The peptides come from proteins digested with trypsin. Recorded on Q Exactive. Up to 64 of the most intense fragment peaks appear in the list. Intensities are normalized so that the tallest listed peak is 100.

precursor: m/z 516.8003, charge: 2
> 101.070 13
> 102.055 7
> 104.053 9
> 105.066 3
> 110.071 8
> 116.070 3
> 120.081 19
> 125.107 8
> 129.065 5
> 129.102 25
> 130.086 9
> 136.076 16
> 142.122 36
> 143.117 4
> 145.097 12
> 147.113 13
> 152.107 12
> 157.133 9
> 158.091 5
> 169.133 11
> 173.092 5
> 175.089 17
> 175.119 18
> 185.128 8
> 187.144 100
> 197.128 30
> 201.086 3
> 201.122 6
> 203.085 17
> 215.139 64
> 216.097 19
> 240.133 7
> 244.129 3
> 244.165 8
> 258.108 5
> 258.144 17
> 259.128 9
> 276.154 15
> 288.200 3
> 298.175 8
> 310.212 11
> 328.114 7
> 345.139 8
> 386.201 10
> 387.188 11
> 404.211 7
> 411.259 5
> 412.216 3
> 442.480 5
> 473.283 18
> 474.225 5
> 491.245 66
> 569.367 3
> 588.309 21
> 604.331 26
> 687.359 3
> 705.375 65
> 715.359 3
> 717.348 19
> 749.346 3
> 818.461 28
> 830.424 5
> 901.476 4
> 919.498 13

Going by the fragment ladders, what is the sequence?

Precursor record: m/z 516.8003 | charge 2+ | neutral mass 1031.586 Da.

y ladder (C-terminus first), start = water + proton (19.018):
y1 147.113: +128.095 = K
y2 276.154: +129.041 = E
y3 404.211: +128.057 = Q
y4 491.245: +87.034 = S
y5 604.331: +113.086 = L/I
y6 705.375: +101.044 = T
y7 818.461: +113.086 = L/I
Intact peptide (MH+) less the final y ion: 214.13 = a gap that fits L/I + T (order open)

From these steps alone: [214.13]LTLSQEK. Any L could be I.

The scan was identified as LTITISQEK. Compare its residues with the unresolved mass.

Gap 214.13 -> LT (214.132)
Peptide mass: 1031.586 Da (calculated).

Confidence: 99%
Marked peaks: 187.144 a2+ | 491.245 y4+ | 705.375 y6+ | 215.139 b2+ | 197.128 b2-H2O+ | 818.461 y7+ | 604.331 y5+ | 129.102 y1-H2O+ | 216.097 int. SQ | 258.144 y2-H2O+ | 276.154 y2+ | 101.070 Q immonium | 147.113 y1+ | 310.212 b3-H2O+ | 387.188 y3-NH3+ | 386.201 y3-H2O+ | 130.086 y1-NH3+ | 259.128 y2-NH3+ | 345.139 int. SQE | 404.211 y3+ | 102.055 E immonium | 201.122 int. IS | 258.108 int. QE | 411.259 b4-H2O+ | 687.359 y6-H2O+